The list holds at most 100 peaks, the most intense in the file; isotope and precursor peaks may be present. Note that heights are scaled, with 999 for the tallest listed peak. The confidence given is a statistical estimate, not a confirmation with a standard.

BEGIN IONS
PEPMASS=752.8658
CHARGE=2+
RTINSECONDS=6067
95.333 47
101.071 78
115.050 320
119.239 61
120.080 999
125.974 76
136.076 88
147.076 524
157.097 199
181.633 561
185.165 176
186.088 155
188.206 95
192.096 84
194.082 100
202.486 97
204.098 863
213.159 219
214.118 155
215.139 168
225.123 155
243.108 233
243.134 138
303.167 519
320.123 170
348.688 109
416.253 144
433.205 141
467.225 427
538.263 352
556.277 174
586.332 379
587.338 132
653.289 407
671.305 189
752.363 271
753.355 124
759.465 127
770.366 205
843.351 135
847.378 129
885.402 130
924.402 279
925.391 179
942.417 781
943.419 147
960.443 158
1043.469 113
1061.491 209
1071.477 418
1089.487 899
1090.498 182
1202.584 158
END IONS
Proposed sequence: ELGGQADVDGFLVGGA (very strong)
Modified residues: none
Chemical formula: C65H101N17O24
Protein match: Triosephosphate isomerase, cytosolic (CTIMC, P48491)
Taxon: Arabidopsis thaliana
Observed mass: 1503.717 Da
Explained peaks: 147.08 = y2; 204.10 = y3; 303.17 = y4; 416.25 = y5; 243.13 = b2; 556.28 = b6; 671.31 = b7; 770.37 = b8; 885.40 = b9; 942.42 = b10; 1089.49 = b11; 1202.58 = b12; 186.09 = y3-H2O; 225.12 = b2-H2O; 467.23 = b5-H2O; 538.26 = b6-H2O; 653.29 = b7-H2O; 924.40 = b10-H2O; 925.39 = b10-NH3; 1071.48 = b11-H2O; 215.14 = a2; 1061.49 = a11; 115.05 = int. GG; 157.10 = int. VG; 185.17 = int. LV-CO; 213.16 = int. LV; 214.12 = int. VGG; 243.11 = int. GGQ; 320.12 = int. DGF; 101.07 = immonium Q; 120.08 = immonium F; 943.42 = b10 M+1; 1090.50 = b11 M+1

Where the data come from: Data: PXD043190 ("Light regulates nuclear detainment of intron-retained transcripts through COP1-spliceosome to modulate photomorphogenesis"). This one is from Arabidopsis thaliana. The study asks how light and the E3 ligase COP1 control intron retention and nuclear detainment of intron-retained transcripts through the spliceosome during Arabidopsis seedling photomorphogenesis. For this proteomics part, tagged dominant cop1-6 suppressor proteins (DCS1–DCS6) were immunoprecipitated from overexpression lines, and co-purified proteins were identified to define the DCS interactomes and their links to the spliceosome. Immunoprecipitation of tagged DCS proteins, on-bead Lys-C/trypsin digestion, StageTip cleanup; Easy-nLC 1200 with a 35 cm C18 column, 75 min gradient; Orbitrap Eclipse DDA with HCD fragmentation and ion-trap MS2. Recorded for this sample: genotype: DCS1 overexpression (YFP tag); treatment: immunoprecipitation bait DCS1 (YFP tag). Enzyme: trypsin. Which fragmentation method? HCD.